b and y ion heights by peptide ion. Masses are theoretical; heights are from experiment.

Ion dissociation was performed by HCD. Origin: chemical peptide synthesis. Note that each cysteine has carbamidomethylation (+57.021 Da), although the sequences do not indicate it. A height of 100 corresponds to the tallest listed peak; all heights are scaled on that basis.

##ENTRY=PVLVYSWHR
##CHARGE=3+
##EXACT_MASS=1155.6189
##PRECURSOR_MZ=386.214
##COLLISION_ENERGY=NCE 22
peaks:
156.593; 7 [y2²⁺] | 175.119; 16 [y1] | 197.128; 44 [b2] | 249.632; 10 [y3²⁺] | 293.148; 21 [y4²⁺]
310.213; 27 [b3] | 312.178; 49 [y2] | 374.680; 37 [y5²⁺] | 409.281; 32 [b4] | 424.214; 34 [y6²⁺]
480.756; 100 [y7²⁺] | 498.257; 43 [y3] | 530.290; 41 [y8²⁺] | 572.344; 13 [b5] | 585.289; 63 [y4]
659.376; 9 [b6] | 748.353; 89 [y5] | 847.421; 26 [y6] | 960.505; 3 [y7]

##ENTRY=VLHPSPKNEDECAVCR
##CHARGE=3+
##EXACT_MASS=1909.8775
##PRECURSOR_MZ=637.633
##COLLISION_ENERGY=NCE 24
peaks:
175.119; 2 [y1] | 213.160; 4 [b2] | 335.150; 2 [y2] | 350.219; 47 [b3] | 434.218; 4 [y3]
505.255; 2 [y4] | 559.285; 6 [b10²⁺] | 623.807; 4 [b11²⁺] | 665.286; 7 [y5] | 689.298; 12 [y11²⁺]
732.814; 4 [y12²⁺] | 781.340; 100 [y13²⁺] | 794.328; 7 [y6] | 849.870; 9 [y14²⁺] | 909.355; 2 [y7]
1038.398; 2 [y8] | 1152.441; 2 [y9]

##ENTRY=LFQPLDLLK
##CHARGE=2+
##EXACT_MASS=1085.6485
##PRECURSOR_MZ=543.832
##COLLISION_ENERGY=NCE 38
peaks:
147.113; 75 [y1] | 260.197; 38 [y2] | 261.160; 30 [b2] | 373.281; 23 [y3] | 488.308; 28 [y4]
601.392; 11 [y5] | 698.445; 100 [y6] | 826.503; 53 [y7] | 973.572; 7 [y8]

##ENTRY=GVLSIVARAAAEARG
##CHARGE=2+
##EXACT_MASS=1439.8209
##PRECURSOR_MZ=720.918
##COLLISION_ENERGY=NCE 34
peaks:
157.097; 18 [b2] | 270.181; 16 [b3] | 303.178; 100 [y3] | 357.213; 20 [b4] | 470.297; 6 [b5]
542.815; 6 [y11²⁺] | 574.294; 9 [y6] | 645.331; 19 [y7] | 683.402; 18 [b14²⁺] | 692.407; 24 [y14²⁺]
796.504; 6 [b8] | 1009.615; 9 [b11] | 1138.658; 37 [b12]

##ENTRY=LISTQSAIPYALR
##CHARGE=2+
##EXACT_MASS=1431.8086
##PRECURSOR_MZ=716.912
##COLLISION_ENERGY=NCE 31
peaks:
175.119; 8 [y1] | 227.175; 30 [b2] | 288.203; 3 [y2] | 314.207; 8 [b3] | 359.240; 3 [y3]
415.255; 1 [b4] | 509.788; 1 [y9²⁺] | 522.303; 2 [y4] | 543.314; 2 [b5] | 560.311; 2 [y10²⁺]
619.356; 100 [y5] | 630.346; 2 [b6] | 701.383; 3 [b7] | 732.440; 26 [y6] | 803.477; 26 [y7]
890.509; 55 [y8] | 1018.568; 21 [y9] | 1119.616; 12 [y10] | 1206.648; 45 [y11]

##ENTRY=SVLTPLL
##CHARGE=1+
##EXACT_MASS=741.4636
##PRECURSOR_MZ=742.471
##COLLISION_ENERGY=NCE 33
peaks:
187.108; 21 [b2] | 245.186; 13 [y2] | 300.192; 26 [b3] | 342.239; 100 [y3] | 401.239; 19 [b4]
443.286; 16 [y4]

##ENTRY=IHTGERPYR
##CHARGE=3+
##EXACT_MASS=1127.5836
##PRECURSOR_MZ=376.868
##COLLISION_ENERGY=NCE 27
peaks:
175.119; 7 [y1] | 251.150; 15 [b2] | 296.172; 3 [y4²⁺] | 352.198; 1 [b3] | 389.204; 11 [y6²⁺]
435.235; 8 [y3] | 439.728; 100 [y7²⁺] | 508.257; 48 [y8²⁺]

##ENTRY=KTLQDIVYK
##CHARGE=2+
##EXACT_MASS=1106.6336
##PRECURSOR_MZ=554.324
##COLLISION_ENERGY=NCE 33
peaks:
147.113; 64 [y1] | 230.150; 10 [b2] | 310.176; 100 [y2] | 343.234; 5 [b3] | 409.245; 35 [y3]
439.753; 2 [y7²⁺] | 471.293; 5 [b4] | 522.329; 26 [y4] | 586.320; 37 [b5] | 637.356; 26 [y5]
699.404; 40 [b6] | 765.414; 27 [y6] | 798.472; 48 [b7] | 878.498; 71 [y7] | 961.535; 19 [b8]
979.546; 79 [y8]

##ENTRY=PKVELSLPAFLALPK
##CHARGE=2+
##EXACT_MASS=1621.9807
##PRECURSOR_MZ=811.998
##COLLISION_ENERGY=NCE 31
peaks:
147.113; 16 [y1] | 226.155; 93 [b2] | 244.166; 92 [y2] | 325.223; 46 [b3] | 357.250; 14 [y3]
428.287; 13 [y4] | 454.266; 29 [b4] | 468.282; 5 [b9²⁺] | 541.371; 5 [y5] | 541.816; 9 [b10²⁺]
567.350; 34 [b5] | 585.368; 5 [y11²⁺] | 598.358; 10 [b11²⁺] | 633.876; 6 [b12²⁺] | 654.382; 19 [b6]
688.439; 4 [y6] | 763.471; 22 [y14²⁺] | 767.466; 58 [b7] | 856.529; 100 [y8] | 935.556; 5 [b9]
969.613; 22 [y9] | 1056.645; 58 [y10] | 1082.625; 12 [b10] | 1169.729; 31 [y11] | 1195.708; 8 [b11]
1266.746; 17 [b12] | 1298.772; 42 [y12] | 1379.830; 37 [b13] | 1397.840; 38 [y13]